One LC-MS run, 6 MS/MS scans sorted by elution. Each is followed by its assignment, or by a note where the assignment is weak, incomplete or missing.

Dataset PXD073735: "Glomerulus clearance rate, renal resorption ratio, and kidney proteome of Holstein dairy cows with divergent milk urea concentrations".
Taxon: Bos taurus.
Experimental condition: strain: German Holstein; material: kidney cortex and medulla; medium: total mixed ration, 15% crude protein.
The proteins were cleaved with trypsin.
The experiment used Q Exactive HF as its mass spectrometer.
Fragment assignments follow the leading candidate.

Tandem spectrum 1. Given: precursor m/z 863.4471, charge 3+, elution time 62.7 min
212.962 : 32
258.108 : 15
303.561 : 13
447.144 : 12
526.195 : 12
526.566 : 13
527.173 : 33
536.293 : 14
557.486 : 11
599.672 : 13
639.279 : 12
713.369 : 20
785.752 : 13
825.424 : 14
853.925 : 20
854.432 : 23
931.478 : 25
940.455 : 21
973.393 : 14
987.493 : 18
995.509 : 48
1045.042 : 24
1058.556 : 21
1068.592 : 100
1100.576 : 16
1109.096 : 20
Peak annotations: 713.369: y_8 | 931.478: y_18^2 | 995.509: y_19^2 | 1045.042: y_20^2 | 1109.096: y_21^2 | 258.108: b_3 | 1100.576: y_21-NH3^2
Candidates, best first:
#1 EGAIQVQGQSLFFREALPGGGQAAR picked at isotope +1 (0.65)
#2 EGAIQ[+0.9840]VQGQSLFFREALPGGGQAAR (0.25)
The extra dalton could be deamidation or an isotope peak.

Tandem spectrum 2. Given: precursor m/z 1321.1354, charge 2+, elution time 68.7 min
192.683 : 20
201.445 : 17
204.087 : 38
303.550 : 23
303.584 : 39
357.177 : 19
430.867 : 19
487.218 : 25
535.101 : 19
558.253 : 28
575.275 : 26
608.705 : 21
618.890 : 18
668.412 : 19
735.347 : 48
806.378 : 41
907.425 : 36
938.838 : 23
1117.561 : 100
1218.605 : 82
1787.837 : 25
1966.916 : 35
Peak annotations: 735.347: y_8 | 806.378: y_9 | 907.425: y_10 | 1117.561: y_12 | 1218.605: y_13 | 1966.916: y_20 | 357.177: b_3 | 575.275: b_5 | 487.218: b_4-NH3 | 558.253: b_5-NH3
Candidates, best first:
#1 QDLFAVDTQM[+15.9949]GTVTPLTAGGSGGSWK picked at isotope +1 (0.90)
Modifications: oxidation on M10; Intensity explained: 61%

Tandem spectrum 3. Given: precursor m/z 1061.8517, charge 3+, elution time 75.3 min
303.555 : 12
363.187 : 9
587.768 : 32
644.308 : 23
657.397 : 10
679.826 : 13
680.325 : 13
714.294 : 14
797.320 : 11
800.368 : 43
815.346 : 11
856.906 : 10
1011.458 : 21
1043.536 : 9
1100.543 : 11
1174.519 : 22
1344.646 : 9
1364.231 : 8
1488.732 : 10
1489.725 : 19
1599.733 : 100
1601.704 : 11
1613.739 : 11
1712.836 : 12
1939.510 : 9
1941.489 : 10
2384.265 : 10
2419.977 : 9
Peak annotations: 363.187: y_3 | 1043.536: y_9 | 1100.543: y_10 | 1599.733: y_15 | 800.368: y_15^2 | 1712.836: y_16 | 856.906: y_16^2 | 714.294: b_7 | 815.346: b_8 | 1011.458: b_10 | 1174.519: b_11 | 797.320: b_8-H2O | 657.397: internal PVYLAL
Candidates, best first:
#1 SPE[+14.0157]EGAETPVYLALLPSDAEGPHGEFISEK (0.10)
#2 SPEE[+14.0157]GAETPVYLALLPSDAEGPHGEFISEK (0.10)
#3 SPEEGAE[+14.0157]TPVYLALLPSDAEGPHGEFISEK (0.10)
These differ only in where the modification sits.

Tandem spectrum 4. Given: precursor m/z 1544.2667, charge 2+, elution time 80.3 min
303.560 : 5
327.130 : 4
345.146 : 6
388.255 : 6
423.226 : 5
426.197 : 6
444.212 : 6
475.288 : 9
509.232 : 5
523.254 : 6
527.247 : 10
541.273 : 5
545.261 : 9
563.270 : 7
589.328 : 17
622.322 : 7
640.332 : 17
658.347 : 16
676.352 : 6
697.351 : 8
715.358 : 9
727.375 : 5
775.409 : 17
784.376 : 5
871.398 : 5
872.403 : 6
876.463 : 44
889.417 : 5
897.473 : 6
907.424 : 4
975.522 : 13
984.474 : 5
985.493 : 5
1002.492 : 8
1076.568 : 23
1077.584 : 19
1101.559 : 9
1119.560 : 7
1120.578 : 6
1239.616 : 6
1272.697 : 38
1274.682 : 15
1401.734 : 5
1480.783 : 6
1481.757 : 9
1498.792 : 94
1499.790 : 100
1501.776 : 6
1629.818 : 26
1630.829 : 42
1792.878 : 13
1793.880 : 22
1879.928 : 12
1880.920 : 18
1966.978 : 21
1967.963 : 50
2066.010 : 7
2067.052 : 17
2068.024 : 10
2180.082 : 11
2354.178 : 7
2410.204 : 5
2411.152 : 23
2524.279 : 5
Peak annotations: 388.255: y_4 | 475.288: y_5 | 589.328: y_6 | 775.409: y_7 | 876.463: y_8 | 975.522: y_9 | 1076.568: y_10 | 1272.697: y_12 | 1401.734: y_13 | 1498.792: y_14 | 1629.818: y_15 | 1792.878: y_16 | 1879.928: y_17 | 1966.978: y_18 | 2066.010: y_19 | 2410.204: y_22 | 563.270: b_6 | 676.352: b_7 | 907.424: b_9 | 1119.560: b_11 | 1480.783: y_14-H2O | 1481.757: y_14-NH3 | 345.146: b_4-H2O | 444.212: b_5-H2O | 545.261: b_6-H2O | 658.347: b_7-H2O | 715.358: b_8-H2O | 889.417: b_9-H2O | 1002.492: b_10-H2O | 1101.559: b_11-H2O | 423.226: internal PEPV | 1499.790: y_14 M+1 | 1630.829: y_15 M+1 | 1793.880: y_16 M+1 | 1880.920: y_17 M+1
Candidates, best first:
#1 SSSTVTLGC[+71.0371]LVSSYMPEPVTVTWNSGALK picked at isotope +2 (0.99)
Modifications: propionamide on C9; Intensity explained: 69%

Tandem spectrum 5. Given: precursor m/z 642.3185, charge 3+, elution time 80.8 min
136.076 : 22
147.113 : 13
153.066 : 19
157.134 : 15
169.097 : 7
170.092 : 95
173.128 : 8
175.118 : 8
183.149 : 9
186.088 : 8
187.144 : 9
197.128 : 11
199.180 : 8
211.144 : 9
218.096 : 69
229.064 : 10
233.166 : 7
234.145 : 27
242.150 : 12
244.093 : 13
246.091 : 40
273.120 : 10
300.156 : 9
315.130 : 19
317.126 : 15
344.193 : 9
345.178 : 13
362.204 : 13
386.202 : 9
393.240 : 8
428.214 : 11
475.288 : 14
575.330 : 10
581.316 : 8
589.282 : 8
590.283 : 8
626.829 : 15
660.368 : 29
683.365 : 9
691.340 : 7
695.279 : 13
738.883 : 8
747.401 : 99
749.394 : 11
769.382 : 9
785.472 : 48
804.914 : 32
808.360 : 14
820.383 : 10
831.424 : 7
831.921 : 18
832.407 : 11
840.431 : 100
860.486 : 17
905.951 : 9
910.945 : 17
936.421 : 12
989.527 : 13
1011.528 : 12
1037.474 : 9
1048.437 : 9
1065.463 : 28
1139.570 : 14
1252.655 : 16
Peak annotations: none made
Candidates, best first: unknown

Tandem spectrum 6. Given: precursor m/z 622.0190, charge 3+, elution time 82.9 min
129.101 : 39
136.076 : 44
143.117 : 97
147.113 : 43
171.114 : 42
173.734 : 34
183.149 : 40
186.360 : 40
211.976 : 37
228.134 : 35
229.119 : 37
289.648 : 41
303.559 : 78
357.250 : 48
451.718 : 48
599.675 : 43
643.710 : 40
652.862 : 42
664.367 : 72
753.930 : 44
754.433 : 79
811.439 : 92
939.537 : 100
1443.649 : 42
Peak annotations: 147.113: y_1 | 939.537: y_9 | 753.930: y_14^2 | 171.114: b_2 | 228.134: b_3 | 664.367: b_7 | 811.439: b_8 | 129.101: y_1-H2O | 143.117: a_2 | 754.433: y_14^2 M+1
Candidates, best first:
#1 AVGEPPLFLGASVFFAIK picked at isotope +1 (0.90)
Modifications: none; Intensity explained: 51%